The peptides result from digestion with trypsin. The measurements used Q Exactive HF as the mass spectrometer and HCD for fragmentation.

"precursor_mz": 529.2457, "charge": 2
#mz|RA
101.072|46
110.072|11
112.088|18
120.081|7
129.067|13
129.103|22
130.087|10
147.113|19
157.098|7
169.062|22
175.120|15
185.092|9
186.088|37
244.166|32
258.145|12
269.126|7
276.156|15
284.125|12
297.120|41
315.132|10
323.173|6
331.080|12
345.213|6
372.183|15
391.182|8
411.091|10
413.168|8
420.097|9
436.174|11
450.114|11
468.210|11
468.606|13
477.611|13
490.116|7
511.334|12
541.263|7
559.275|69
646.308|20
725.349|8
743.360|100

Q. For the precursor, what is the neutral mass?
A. 1056.477 Da, i.e. (m/z − 1.00728) × 2.

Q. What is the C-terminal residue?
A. That is lysine (K).

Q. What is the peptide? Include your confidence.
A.
  EGQPSPADEK 99%

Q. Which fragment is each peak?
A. 743.360 -> y7; 559.275 -> y5; 101.072 -> immonium Q; 297.120 -> b3-H2O; 186.088 -> int(GQ); 129.103 -> y1-H2O; 169.062 -> b2-H2O; 646.308 -> y6; 147.113 -> y1; 276.156 -> y2; 372.183 -> y7^2; 258.145 -> y2-H2O; 284.125 -> int(PAD); 468.210 -> int(PSPAD); 315.132 -> b3; 130.087 -> y1-NH3; 185.092 -> int(PS); 391.182 -> y3; 413.168 -> int(PADE); 725.349 -> y7-H2O; 157.098 -> int(PS-CO); 541.263 -> y5-H2O

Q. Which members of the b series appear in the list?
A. b3.

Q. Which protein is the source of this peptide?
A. Vacuolar protein sorting-associated protein 4B (VPS4B, O75351), residues 89 to 98.

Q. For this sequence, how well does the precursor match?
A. Calc. m/z 529.2435, error +4.2 ppm.